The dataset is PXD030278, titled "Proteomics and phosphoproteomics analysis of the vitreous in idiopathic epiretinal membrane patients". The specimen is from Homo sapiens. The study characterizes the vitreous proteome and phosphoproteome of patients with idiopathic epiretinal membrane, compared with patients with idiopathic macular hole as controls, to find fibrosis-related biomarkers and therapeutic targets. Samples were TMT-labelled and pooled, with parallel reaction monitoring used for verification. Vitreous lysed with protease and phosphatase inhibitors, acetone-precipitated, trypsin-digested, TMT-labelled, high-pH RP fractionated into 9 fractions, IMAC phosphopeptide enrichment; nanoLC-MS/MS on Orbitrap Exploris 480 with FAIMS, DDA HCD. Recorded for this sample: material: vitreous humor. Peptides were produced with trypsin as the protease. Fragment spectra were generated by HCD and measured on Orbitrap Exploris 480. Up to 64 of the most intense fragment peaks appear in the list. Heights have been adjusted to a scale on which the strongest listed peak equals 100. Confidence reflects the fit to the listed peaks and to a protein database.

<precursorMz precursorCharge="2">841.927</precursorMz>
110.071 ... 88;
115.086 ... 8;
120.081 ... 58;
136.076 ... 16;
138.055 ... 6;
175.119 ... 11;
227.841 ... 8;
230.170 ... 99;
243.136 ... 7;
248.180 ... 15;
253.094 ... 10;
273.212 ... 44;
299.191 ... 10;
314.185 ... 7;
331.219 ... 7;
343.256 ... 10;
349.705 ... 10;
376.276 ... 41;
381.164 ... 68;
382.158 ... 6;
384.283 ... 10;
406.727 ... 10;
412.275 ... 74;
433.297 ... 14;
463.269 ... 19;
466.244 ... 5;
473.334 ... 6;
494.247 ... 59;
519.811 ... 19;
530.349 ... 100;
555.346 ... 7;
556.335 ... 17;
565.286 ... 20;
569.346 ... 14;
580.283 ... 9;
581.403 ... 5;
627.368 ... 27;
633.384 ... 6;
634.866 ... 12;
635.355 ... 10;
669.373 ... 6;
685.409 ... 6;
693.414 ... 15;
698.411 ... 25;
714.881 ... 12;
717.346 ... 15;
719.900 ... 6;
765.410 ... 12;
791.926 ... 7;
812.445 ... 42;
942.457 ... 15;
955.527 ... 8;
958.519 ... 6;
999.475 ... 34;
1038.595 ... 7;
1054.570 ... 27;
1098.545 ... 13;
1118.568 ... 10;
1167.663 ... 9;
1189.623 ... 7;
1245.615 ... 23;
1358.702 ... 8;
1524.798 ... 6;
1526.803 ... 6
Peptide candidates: {"[TMT6plex]-C[Trioxidation]LAYDFYPGK[TMT6plex]": 0.90}
Mods: a TMT 6/10/11-plex tag on the N-terminus, trioxidation on C1 and a TMT 6/10/11-plex tag on K10
Explained intensity: 38%
Bonds covered: 7 of 9
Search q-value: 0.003
Source protein: Zinc-alpha-2-glycoprotein (AZGP1, P25311)
Residues: 225-234
Species: Homo sapiens
Fragment assignments:
- y1+, 376.276
- y2+, 433.297
- y3+, 530.349
- y4+, 693.414
- y7+, 1118.568
- b1+, 381.164
- b2+, 494.247
- b3+, 565.286
- immonium F, 120.081
- immonium Y, 136.076
- intact tag, 230.170